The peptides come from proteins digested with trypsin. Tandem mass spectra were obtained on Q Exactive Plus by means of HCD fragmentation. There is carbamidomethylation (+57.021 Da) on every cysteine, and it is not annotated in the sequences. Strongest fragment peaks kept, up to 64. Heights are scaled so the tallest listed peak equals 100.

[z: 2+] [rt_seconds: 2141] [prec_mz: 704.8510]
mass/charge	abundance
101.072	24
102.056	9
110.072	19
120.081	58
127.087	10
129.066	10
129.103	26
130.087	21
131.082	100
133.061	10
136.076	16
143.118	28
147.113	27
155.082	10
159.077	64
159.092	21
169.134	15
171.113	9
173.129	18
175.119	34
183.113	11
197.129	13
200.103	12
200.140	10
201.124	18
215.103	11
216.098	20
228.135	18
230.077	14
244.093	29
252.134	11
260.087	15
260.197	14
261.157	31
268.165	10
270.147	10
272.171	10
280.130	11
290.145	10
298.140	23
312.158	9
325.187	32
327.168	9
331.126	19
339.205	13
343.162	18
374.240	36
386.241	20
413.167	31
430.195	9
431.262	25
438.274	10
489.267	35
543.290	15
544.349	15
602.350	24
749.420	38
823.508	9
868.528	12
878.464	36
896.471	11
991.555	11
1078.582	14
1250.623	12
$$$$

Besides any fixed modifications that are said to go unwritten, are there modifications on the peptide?
No modifications to list.

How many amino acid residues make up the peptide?
13 residues long.

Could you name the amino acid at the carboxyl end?
Lysine, written K.

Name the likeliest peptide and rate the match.
1) SAGDSLEFIDNLK, probability 99%

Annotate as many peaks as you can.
{"y1": 147.113, "y2": 260.197, "y3": 374.240, "y4": 489.267, "y5": 602.350, "y6": 749.420, "y7": 878.464, "y8": 991.555, "y9": 1078.582, "y11": 1250.623, "b2": 159.077, "b3": 216.098, "b4": 331.126, "y1-H2O": 129.103, "y1-NH3": 130.087, "a2": 131.082, "int. AG-CO": 101.072, "int. AG": 129.066, "int. SL-CO": 173.129, "int. SL-H2O": 183.113, "int. NL-CO": 200.140, "int. SL": 201.124, "int. NL": 228.135, "int. DN": 230.077, "int. AGD": 244.093, "int. GDS": 260.087, "int. IDN": 343.162, "imm E": 102.056, "imm F": 120.081}

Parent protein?
guanosine-3',5'-bis(diphosphate) 3'-diphosphatase (A1353_15680, A0A177MAW9, Methylomonas methanica), residues 387 to 399; number of other genes with the same peptide: 5.

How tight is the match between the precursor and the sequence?
The calculated m/z comes out at 704.8514, for an error of -0.5 ppm.

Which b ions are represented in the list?
b2, b3 and b4.